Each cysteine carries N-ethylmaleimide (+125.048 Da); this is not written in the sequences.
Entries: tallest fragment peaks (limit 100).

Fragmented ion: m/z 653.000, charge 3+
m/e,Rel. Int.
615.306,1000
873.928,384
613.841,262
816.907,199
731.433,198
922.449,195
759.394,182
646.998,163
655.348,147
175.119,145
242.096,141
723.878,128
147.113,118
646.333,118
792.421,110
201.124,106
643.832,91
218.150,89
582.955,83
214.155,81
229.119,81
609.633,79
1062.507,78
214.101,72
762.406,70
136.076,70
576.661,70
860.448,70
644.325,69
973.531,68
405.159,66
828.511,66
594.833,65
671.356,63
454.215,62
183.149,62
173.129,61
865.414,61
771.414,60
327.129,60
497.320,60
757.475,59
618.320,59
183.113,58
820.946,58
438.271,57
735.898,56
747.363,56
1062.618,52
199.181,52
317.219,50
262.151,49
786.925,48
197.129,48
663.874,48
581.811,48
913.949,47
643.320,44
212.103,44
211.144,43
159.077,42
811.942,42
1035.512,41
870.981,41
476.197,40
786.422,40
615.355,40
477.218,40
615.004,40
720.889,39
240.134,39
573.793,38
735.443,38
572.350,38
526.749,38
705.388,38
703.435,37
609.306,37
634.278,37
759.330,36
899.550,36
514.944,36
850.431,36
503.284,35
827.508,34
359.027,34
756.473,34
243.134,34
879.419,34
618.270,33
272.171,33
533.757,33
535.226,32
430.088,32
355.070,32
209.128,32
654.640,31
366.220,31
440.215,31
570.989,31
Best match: LPNDAHFRDVSGTSVSVR [near certain]
PTMs: none; Formula: C83H133N27O28; Theoretical neutral mass: 1955.9813 Da; Intensity explained: 41%; Neutral mass: 1955.978 Da
Identified fragments: [(615.306, "y17^3"), (873.928, "y16^2"), (816.907, "y15^2"), (922.449, "y17^2"), (759.394, "y14^2"), (646.998, "precursor-18^3"), (655.348, "y12^2"), (175.119, "y1"), (723.878, "y13^2"), (792.421, "y8"), (582.955, "y16^3"), (183.149, "a2"), (865.414, "y16-17^2"), (327.129, "int(PND)"), (581.811, "y11^2"), (913.949, "y17-17^2"), (211.144, "b2"), (705.388, "y7"), (533.757, "b9^2"), (535.226, "int(PNDAH)"), (440.215, "b4")]

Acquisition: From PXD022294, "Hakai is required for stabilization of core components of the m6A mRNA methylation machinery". Species sampled: Drosophila melanogaster. The protease here was trypsin. Run on Q Exactive Plus, fragmented with HCD.